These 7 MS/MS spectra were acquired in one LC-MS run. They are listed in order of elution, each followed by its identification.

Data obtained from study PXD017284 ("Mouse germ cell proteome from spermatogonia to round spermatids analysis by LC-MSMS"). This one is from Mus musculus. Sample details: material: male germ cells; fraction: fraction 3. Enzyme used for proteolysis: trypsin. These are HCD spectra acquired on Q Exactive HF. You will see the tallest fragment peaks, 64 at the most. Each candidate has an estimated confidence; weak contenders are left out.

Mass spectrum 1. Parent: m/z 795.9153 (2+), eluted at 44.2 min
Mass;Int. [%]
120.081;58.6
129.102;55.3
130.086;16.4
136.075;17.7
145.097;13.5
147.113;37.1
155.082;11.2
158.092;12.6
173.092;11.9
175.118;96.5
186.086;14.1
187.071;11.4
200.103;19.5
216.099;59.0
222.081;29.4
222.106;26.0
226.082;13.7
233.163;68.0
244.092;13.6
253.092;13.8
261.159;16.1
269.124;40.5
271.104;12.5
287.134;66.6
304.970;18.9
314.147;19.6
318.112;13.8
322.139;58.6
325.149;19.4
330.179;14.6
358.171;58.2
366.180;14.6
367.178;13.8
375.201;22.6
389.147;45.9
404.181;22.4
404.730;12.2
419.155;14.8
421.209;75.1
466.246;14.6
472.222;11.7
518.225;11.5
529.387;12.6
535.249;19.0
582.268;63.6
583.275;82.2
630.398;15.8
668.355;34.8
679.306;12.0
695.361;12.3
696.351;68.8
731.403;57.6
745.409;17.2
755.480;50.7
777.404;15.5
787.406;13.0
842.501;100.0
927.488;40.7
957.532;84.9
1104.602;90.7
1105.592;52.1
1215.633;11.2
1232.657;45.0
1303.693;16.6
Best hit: ATNAQFDSPEILKR as its M+1 isotope
Reliability: 99%
Molecular formula: C69H112N20O23 | Intensity explained: 38% | Cleavages seen: 8 of 13 | Order not shown by the fragments: A1-T2, P9-K13
Ion assignments: 120.08: immonium F, 145.10: a2+, 155.08: b2-H2O+, 158.09: y1-NH3+, 173.09: b2+, 175.12: y1+, 269.12: b3-H2O+, 287.13: b3+, 314.15: internal NAQ, 330.18: a4+, 358.17: b4+, 755.48: y6+, 842.50: y7+, 957.53: y8+, 1104.60: y9+, 1215.63: y10-NH3+, 1232.66: y10+, 1303.69: y11+

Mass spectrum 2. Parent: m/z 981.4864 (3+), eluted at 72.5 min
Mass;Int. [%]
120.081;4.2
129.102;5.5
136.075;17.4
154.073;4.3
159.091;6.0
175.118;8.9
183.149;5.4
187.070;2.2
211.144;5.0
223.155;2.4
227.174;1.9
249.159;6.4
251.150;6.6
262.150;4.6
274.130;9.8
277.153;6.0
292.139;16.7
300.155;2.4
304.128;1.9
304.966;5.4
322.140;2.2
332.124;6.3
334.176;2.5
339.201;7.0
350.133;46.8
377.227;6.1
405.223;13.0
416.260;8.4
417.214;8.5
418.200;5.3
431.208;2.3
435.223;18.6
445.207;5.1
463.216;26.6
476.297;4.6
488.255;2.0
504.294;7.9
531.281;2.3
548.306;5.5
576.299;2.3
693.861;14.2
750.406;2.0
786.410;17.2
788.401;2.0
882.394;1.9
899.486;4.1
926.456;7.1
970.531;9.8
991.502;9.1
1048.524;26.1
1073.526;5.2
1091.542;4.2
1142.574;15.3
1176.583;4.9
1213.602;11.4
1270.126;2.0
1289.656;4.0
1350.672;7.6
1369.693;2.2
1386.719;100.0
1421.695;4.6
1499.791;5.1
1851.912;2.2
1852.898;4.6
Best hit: GPHLVQSDGTVPFWAHAGN(+0.98)AIPSADQIR
Reliability: 95%
Molecular formula: C131H196N38O40 | Intensity explained: 32% | Cleavages seen: 14 of 27 | Order not shown by the fragments: G1-H3, Q6-V11, P12-W14, G18-N19, P22-A24, Q26-I27
Ion assignments: 120.08: immonium F, 159.09: immonium W, 175.12: y1+, 274.13: b3-H2O+, 292.14: b3+, 300.16: internal N(+0.98)AI, 377.23: a4+, 405.22: b4+, 416.26: y3+, 431.21: internal PFW, 476.30: a5+, 504.29: b5+, 531.28: y4+, 786.41: y7+, 899.49: y8+, 926.46: y17++, 970.53: y9+, 1073.53: b11-H2O+, 1091.54: b11+, 1142.57: y11+, 1213.60: y12+, 1350.67: y13+, 1421.70: y14+, 1851.91: y17+

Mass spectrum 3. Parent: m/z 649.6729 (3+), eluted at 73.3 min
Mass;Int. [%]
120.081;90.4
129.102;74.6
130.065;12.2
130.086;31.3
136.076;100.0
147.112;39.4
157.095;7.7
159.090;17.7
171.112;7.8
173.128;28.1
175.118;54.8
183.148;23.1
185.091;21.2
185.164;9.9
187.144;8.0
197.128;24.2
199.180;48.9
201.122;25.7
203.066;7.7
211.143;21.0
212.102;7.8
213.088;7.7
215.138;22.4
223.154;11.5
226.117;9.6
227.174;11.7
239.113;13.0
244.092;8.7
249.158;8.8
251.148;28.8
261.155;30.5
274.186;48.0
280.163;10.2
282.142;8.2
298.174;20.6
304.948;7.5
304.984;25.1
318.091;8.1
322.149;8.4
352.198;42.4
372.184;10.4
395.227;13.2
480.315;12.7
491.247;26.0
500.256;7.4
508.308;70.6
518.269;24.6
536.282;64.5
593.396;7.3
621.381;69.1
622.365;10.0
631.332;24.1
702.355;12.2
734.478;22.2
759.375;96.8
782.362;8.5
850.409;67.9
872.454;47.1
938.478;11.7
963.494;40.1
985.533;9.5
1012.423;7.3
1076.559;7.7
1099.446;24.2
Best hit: ILPPSLLISDDYQTENK as its M+1 isotope
Reliability: 99%
Molecular formula: C87H140N20O30 | Intensity explained: 34% | Cleavages seen: 9 of 16 | Order not shown by the fragments: P3-S5, Y12-Q13, T14-E15
Ion assignments: 129.10: y1-H2O+, 130.09: y1-NH3+, 136.08: immonium Y, 147.11: y1+, 199.18: a2+, 227.17: b2+, 261.16: y2+, 280.16: internal PSL-H2O, 282.14: internal PPS, 298.17: internal PSL, 318.09: internal SDD, 372.18: y3-H2O+, 395.23: internal LPPS, 480.32: a5+, 491.25: y4+, 508.31: b5+, 734.48: b7+, 782.36: y6+, 1012.42: y8+, 1099.45: y9+

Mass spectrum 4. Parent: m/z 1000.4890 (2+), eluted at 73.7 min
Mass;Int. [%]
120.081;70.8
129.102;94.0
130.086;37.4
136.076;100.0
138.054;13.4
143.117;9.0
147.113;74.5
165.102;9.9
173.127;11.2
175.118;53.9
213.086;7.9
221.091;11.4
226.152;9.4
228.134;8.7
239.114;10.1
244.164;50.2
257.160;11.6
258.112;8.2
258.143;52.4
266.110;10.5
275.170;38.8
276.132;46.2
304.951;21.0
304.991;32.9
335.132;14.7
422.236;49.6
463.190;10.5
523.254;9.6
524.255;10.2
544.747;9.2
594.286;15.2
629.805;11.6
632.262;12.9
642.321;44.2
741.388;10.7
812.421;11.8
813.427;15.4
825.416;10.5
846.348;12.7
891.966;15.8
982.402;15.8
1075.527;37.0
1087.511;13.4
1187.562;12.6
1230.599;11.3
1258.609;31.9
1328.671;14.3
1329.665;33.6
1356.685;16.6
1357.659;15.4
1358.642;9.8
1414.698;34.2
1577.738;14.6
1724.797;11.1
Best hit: TDDRTEGALQ(+0.98)VAVGYFQK as its M+1 isotope
Reliability: 90%
Molecular formula: C87H135N23O31 | Intensity explained: 68% | Cleavages seen: 10 of 17 | Order not shown by the fragments: T1-D2, D3-A8, L9-Q10
Ion assignments: 120.08: immonium F, 129.10: y1-H2O+, 130.09: y1-NH3+, 136.08: immonium Y, 147.11: y1+, 221.09: internal GY, 228.13: internal AVG, 257.16: y2-H2O+, 258.14: y2-NH3+, 275.17: y2+, 276.13: internal FQ, 422.24: y3+, 544.75: b10++, 594.29: b11++, 629.81: b12++, 642.32: y5+, 741.39: y6+, 812.42: y7+, 813.43: y7+ isotope, 846.35: b8+, 891.97: y16++, 1187.56: b11+, 1230.60: a12+, 1258.61: b12+, 1329.67: a13+, 1357.66: b13+, 1414.70: b14+, 1577.74: b15+, 1724.80: b16+

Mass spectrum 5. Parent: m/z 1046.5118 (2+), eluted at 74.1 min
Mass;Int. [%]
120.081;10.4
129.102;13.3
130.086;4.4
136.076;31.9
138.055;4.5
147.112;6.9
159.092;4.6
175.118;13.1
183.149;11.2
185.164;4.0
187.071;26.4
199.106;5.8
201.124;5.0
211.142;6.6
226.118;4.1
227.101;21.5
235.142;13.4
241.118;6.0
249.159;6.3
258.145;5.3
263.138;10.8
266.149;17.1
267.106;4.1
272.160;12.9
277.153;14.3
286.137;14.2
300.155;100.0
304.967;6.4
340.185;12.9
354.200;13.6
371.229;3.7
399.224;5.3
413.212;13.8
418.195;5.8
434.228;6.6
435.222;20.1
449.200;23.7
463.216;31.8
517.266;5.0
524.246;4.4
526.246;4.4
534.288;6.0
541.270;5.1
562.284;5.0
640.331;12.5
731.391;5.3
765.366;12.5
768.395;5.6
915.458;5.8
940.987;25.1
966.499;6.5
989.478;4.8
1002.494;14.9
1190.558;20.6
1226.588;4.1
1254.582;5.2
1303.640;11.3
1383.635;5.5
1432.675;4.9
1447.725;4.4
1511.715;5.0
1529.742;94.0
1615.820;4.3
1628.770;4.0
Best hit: GEIYVPELGMSFQVQHEK as its M+1 isotope
Reliability: 99%
Molecular formula: C94H143N23O29S | Intensity explained: 71% | Cleavages seen: 14 of 17 | Order not shown by the fragments: G1-E2, G9-M10, H16-E17
Ion assignments: 120.08: immonium F, 129.10: y1-H2O+, 130.09: y1-NH3+, 136.08: immonium Y, 147.11: y1+, 187.07: b2+, 199.11: internal PE-CO, 227.10: internal PE, 235.14: internal YV-CO, 249.16: internal IY-CO, 258.15: y2-H2O+, 263.14: internal YV, 267.11: internal HE, 272.16: a3+, 277.15: internal IY, 300.16: b3+, 340.19: internal PEL, 413.21: y3+, 435.22: a4+, 463.22: b4+, 524.25: y4-NH3+, 534.29: a5+, 541.27: y4+, 562.28: b5+, 640.33: y5+, 765.37: y13++, 768.40: y6+, 915.46: y7+, 1002.49: y8+, 1190.56: y10+, 1303.64: y11+, 1432.68: y12+, 1511.72: y13-H2O+, 1529.74: y13+

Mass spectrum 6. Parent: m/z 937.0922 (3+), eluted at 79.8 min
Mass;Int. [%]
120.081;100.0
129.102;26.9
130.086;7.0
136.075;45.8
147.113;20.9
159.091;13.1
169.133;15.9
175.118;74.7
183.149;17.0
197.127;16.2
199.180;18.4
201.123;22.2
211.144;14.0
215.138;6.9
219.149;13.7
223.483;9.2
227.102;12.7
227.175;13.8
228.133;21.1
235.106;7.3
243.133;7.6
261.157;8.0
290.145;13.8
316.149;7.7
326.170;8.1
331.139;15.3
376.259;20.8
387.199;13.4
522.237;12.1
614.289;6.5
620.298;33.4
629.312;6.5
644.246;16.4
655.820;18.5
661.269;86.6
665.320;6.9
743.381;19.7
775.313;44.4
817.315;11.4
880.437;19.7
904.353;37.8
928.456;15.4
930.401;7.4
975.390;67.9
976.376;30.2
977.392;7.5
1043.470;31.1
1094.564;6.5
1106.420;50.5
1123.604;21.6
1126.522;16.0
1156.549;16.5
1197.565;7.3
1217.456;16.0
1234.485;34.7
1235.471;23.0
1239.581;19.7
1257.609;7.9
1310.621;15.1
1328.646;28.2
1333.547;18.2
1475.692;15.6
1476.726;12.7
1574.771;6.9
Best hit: IISHFSQDDLTAFVQMAENPC(+57.02)NDR as its M+1 isotope
Reliability: 99%
Molecular formula: C119H182N34O41S2 | Intensity explained: 66% | Cleavages seen: 15 of 23 | Order not shown by the fragments: S3-D8, P20-N22
Ion assignments: 120.08: immonium F, 175.12: y1+, 197.13: internal LT-H2O, 199.18: a2+, 201.12: internal IS, 215.14: internal LT, 227.18: b2+, 228.13: internal VQ, 235.11: internal FS, 290.15: y2+, 331.14: y5++, 522.24: b9++, 620.30: b11-H2O++, 629.31: b11++, 644.25: y5-NH3+, 655.82: b12-H2O++, 661.27: y5+, 775.31: y6+, 904.35: y7+, 928.46: b8+, 975.39: y8+, 1043.47: b9+, 1106.42: y9+, 1156.55: b10+, 1217.46: y10-NH3+, 1234.49: y10+, 1239.58: b11-H2O+, 1257.61: b11+, 1310.62: b12-H2O+, 1328.65: b12+, 1333.55: y11+, 1475.69: b13+, 1574.77: b14+

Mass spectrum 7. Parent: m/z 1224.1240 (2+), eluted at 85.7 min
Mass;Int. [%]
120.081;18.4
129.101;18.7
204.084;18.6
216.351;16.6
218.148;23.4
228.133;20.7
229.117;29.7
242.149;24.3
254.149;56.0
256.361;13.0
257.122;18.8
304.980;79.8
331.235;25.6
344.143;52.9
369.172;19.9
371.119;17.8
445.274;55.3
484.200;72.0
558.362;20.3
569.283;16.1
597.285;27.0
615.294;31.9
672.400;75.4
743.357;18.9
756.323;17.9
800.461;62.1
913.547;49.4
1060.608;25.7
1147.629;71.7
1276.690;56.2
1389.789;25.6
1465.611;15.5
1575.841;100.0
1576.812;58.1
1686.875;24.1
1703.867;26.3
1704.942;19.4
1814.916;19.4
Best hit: GTIDDLQQGELESFIQNLNLAK as its M+1 isotope
Reliability: 99%
Molecular formula: C106H172N28O38 | Intensity explained: 80% | Cleavages seen: 14 of 21 | Order not shown by the fragments: G1-L6, G9-E10, A21-K22
Ion assignments: 120.08: immonium F, 129.10: y1-H2O+, 218.15: y2+, 228.13: internal NL, 229.12: internal ID, 242.15: internal LQ, 254.15: b3-H2O+, 257.12: internal QQ, 331.24: y3+, 344.14: internal IDD, 369.17: b4-H2O+, 445.27: y4+, 484.20: b5-H2O+, 558.36: y5+, 597.29: b6-H2O+, 615.29: b6+, 672.40: y6+, 743.36: b7+, 800.46: y7+, 913.55: y8+, 1060.61: y9+, 1147.63: y10+, 1276.69: y11+, 1389.79: y12+, 1575.84: y14+, 1686.88: y15-NH3+, 1703.87: y15+, 1814.92: y16-NH3+